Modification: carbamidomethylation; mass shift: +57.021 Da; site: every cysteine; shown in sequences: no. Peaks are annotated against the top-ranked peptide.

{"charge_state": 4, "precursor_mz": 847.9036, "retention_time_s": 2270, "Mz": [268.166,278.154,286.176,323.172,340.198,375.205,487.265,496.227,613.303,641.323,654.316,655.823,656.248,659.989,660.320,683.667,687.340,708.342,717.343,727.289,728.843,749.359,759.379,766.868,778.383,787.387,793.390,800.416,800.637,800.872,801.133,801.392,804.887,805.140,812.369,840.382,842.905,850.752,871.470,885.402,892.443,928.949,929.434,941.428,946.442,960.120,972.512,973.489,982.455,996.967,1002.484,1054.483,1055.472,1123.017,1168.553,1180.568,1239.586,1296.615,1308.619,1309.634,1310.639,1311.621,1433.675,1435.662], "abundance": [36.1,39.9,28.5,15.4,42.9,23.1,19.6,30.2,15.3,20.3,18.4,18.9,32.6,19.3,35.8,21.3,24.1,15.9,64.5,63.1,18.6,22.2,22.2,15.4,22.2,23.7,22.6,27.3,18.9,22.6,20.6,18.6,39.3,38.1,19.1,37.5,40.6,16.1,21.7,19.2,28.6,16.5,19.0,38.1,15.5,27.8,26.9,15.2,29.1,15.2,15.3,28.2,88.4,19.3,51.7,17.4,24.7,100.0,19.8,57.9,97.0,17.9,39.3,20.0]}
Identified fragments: 268.166 -> int LAT-H2O, 278.154 -> y2, 286.176 -> int LAT, 340.198 -> int PNK, 487.265 -> int PNKF, 496.227 -> y4, 641.323 -> b12^2+, 656.248 -> y5, 708.342 -> y13-H2O^2+, 717.343 -> y13^2+, 727.289 -> y6, 749.359 -> b14^2+, 766.868 -> y14^2+, 804.887 -> y29^4+, 805.140 -> y29^4+ isotope, 840.382 -> y7, 928.949 -> b17^2+, 941.428 -> y8, 946.442 -> y17^2+, 972.512 -> b9, 996.967 -> y18^2+, 1002.484 -> y27^3+, 1054.483 -> y19^2+, 1055.472 -> y9, 1123.017 -> y20^2+, 1168.553 -> y10, 1239.586 -> y11, 1296.615 -> y12, 1433.675 -> y13
Leading candidate: TAPNKFEALATHDTMVEVHGALNTIACSMMK (highly likely)
Modifications: only the fixed ones
Precursor mass error: -6.8 ppm
Matched intensity: 54%
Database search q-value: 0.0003
Order not fixed by the main ion series: T1-A2, P3-N4, K5-L9, A10-T11, M15-E17, S28-M29, M30-K31

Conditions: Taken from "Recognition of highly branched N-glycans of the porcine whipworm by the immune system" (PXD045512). Derived from Trichuris suis. Peptides were produced with trypsin as the protease. MS/MS acquired on Q Exactive.